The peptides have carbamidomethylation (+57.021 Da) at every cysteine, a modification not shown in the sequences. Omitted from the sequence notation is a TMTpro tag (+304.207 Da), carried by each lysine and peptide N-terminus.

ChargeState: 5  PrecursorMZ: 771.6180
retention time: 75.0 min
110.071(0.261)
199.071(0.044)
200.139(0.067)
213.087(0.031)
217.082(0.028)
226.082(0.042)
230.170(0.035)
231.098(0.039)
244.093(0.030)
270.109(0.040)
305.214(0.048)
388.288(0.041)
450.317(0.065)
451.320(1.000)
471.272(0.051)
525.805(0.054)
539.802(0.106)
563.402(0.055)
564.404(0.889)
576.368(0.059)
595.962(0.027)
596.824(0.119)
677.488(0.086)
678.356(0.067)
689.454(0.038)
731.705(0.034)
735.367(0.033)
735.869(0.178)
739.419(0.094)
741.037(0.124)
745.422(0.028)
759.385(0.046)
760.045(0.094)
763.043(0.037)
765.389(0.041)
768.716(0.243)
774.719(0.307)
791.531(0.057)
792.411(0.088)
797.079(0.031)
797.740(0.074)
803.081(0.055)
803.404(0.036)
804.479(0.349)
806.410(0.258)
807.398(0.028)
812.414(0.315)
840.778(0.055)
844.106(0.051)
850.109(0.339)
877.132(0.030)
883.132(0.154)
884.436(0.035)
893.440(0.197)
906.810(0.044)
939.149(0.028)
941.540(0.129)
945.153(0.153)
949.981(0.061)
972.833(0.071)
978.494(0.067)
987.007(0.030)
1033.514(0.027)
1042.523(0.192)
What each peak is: 451.32 y1 | 564.40 y2 | 804.48 b5 | 850.11 b20+++ | 812.41 b19+++ | 774.72 b18+++ | 110.07 Imm-H | 893.44 b13++ | 1042.52 b16++ | 735.87 b10++ | 883.13 b21+++ | 945.15 b23+++ | 941.54 b6 | 741.04 b17+++ | 596.82 b8++ | 539.80 b7++ | 792.41 b11++ | 677.49 y3 | 678.36 b9++ | 978.49 b15++ | 949.98 b14++ | 576.37 b3 | 791.53 y4 | 471.27 b6++ | 305.21 cleaved tag | 199.07 int DT-H2O | 906.81 b22+++ | 226.08 int EN-H2O | 231.10 int TE | 689.45 b4 | 884.44 b13-H2O++ | 213.09 int TE-H2O | 244.09 int EN | 217.08 int DT | 595.96 b13+++ | 1033.51 b16-H2O++
Putative IDs:
- TAVIDHHNYDISDLGQHTLIVADTENLLK: secure, 99%
Modifications: only the fixed ones | Elemental formula: C158[13C]14H275N41[15N]4O54 | Theoretical neutral mass: 3853.0507 Da | Precursor mass error: +0.8 ppm | Backbone bonds with an ion: 24 of 28 | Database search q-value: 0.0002 | Taxon: Homo sapiens | Measured neutral mass: 3853.054 Da | Order not shown by the fragments: T1-V3, S12-D13, T24-E25

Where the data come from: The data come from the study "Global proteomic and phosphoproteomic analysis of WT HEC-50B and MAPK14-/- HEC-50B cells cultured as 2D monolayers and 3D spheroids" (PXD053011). The sample was taken from Homo sapiens. The sample: strain: HEC-50B; material: cells; time: 12 days culture; extract: phosphopeptides (Fe-NTA enrichment); mixed conditions: wild type and MAPK14 knockout, 2D monolayer and 3D spheroid; fraction: 3. The sample was digested using trypsin. Fragmentation by HCD; spectra measured on Orbitrap Exploris 480.